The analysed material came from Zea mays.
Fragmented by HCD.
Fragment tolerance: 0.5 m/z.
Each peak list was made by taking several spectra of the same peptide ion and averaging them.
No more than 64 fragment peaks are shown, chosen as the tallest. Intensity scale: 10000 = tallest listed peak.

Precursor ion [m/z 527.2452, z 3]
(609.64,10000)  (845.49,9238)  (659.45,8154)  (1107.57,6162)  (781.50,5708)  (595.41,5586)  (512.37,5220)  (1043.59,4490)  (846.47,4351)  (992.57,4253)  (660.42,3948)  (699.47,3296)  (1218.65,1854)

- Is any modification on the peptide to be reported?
  Yes. To be listed: oxidation on M9.

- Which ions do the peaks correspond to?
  {"512.37": "y4+", "659.45": "y5+", "660.42": "y5+ isotope", "845.49": "y6+", "846.47": "y6+ isotope", "992.57": "y7+", "1107.57": "y8+", "1218.65": "y9-NH3+"}

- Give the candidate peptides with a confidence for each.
  TGSVQDFWM(+15.99)DHIK (highly likely, 90%); else TGSVQDFW(+15.99)MDHIK (less likely, 10%)
Too few site-determining ions to place the modification firmly.

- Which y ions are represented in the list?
  y4, y5, y6, y7 and y8.

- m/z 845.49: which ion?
  At m/z 845.49 the ion is y6+, which denotes the last 6 residues (WMDHIK), charge 1+.